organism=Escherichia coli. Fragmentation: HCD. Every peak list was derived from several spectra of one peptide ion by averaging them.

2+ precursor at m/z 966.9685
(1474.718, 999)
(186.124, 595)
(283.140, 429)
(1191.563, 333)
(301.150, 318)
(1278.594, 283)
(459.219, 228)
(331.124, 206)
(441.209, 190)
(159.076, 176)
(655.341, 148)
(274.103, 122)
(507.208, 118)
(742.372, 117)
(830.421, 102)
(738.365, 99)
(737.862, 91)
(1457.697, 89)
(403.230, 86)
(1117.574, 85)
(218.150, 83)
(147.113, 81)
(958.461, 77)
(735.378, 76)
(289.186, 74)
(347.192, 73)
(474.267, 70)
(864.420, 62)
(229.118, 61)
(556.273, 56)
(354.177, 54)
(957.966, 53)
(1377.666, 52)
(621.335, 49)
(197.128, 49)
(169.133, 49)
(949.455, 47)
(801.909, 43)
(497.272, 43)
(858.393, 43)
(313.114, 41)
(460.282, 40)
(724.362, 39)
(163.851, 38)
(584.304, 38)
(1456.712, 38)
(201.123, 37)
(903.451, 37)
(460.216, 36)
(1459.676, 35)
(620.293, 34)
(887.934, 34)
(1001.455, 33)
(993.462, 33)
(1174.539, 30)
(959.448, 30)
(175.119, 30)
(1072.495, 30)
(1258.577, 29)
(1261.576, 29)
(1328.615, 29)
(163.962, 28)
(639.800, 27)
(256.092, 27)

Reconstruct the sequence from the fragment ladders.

The neutral mass calculated from the precursor m/z 966.9685 and charge 2+ is 1931.922 Da.

y ladder from the C-terminus, baseline water + proton = 19.018:
y1 147.113: +128.095 = K
y2 218.150: +71.037 = A
y3 289.186: +71.036 = A
y4 403.230: +114.044 = N
y5 474.267: +71.037 = A
y6 621.335: +147.068 = F
y7 735.378: +114.043 = N
y8 864.420: +129.042 = E
y9 993.462: +129.042 = E
y11 1191.563: +198.101 = a gap that could be P + T
y12 1278.594: +87.031 = S
y13 1377.666: +99.072 = V
y14 1474.718: +97.052 = P
Going from the last y ion to the whole peptide (MH+): 458.21 = residues left unassigned

From the N-terminus, the b series, with one proton (1.007) as its origin:
b2 159.076: +158.069 = a gap that could be A + S, or G + T
b3 274.103: +115.027 = D
b4 331.124: +57.021 = G
b5 459.219: +128.095 = K
b6 556.273: +97.054 = P
b7 655.341: +99.068 = V
b8 742.372: +87.031 = S
b(n) 1459.676: +717.304 = residues left unassigned

Together the steps give <gap 158.069>DGKPVS<gap 198.101>EENFANAAK, with each open stretch written as its mass.

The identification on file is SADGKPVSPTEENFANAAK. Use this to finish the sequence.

158.069 Da is SA, whose residues add up to 158.069.
198.101 Da is PT, whose residues add up to 198.100.
Total: 1931.922 Da calculated, 1931.922 Da from the precursor.

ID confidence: near certain
Peak assignments: y(1) (147.113); b(2) (159.076); int(PV-CO) (169.133); int(GK) (186.124); int(PV) (197.128); y(2)-NH3 (201.123); y(2) (218.150); b(3)-H2O (256.092); b(3) (274.103); y(3) (289.186); int(DGK) (301.150); b(4)-H2O (313.114); b(4) (331.124); y(4) (403.230); b(5)-H2O (441.209); b(5) (459.219); b(5) M+1 (460.216); y(5) (474.267); b(6) (556.273); y(6) (621.335); y(12)++ (639.800); b(7) (655.341); b(8)-H2O (724.362); y(7) (735.378); y(14)++ (737.862); y(14)++ M+1 (738.365); b(8) (742.372); y(15)++ (801.909); y(16)++ (830.421); b(17)++ (858.393); y(8) (864.420); y(17)++ (887.934); prec-H2O++ (957.966); prec-NH3++ (958.461); y(9) (993.462); y(11)-NH3 (1174.539); y(11) (1191.563); y(12)-NH3 (1261.576); y(12) (1278.594); y(13) (1377.666); y(14)-H2O (1456.712); y(14)-NH3 (1457.697); b(14) (1459.676); y(14) (1474.718)